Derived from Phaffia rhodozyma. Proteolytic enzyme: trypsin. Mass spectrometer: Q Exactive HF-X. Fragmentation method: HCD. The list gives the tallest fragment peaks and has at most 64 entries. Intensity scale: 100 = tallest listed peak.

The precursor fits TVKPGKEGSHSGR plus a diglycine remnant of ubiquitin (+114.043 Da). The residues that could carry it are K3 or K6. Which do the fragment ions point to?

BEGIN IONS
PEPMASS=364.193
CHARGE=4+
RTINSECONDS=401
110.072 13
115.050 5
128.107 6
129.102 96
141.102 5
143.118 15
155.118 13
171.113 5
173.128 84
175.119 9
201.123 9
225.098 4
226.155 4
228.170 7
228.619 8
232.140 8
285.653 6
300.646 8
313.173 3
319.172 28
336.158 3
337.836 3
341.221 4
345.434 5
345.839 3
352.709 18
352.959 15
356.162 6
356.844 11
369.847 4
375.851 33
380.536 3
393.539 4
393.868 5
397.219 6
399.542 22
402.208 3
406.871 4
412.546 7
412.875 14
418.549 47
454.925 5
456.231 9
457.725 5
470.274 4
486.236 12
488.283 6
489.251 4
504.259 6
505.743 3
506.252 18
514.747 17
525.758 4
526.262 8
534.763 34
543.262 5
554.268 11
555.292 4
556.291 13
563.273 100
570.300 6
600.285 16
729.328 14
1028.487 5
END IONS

Checked against y10 3+ at 375.851, y9 2+ at 514.747 and y10 2+ at 563.273: K6 fits, no fit for K3. The modification is on K6: TVKPGK(gg)EGSHSGR.

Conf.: confident
Fragment matches:
ion	m/z
y10 2+	563.273
a2	173.128
y11 3+	418.549
y10 3+	375.851
y3	319.172
y9 2+	514.747
y6	600.285
y7	729.328
imm H	110.072
y8 2+	486.236
y10-H2O 2+	554.268
b2	201.123
y1	175.119
y4	456.231
y4 2+	228.619
y6 2+	300.646
internal PGK(gg)E	526.262
y2	232.140
internal VK	228.170
internal PGK(gg)	397.219
y7-H2O 2+	356.162
y5	543.262
y9	1028.487
internal KP	226.155
internal SH	225.098
y9-H2O 2+	505.743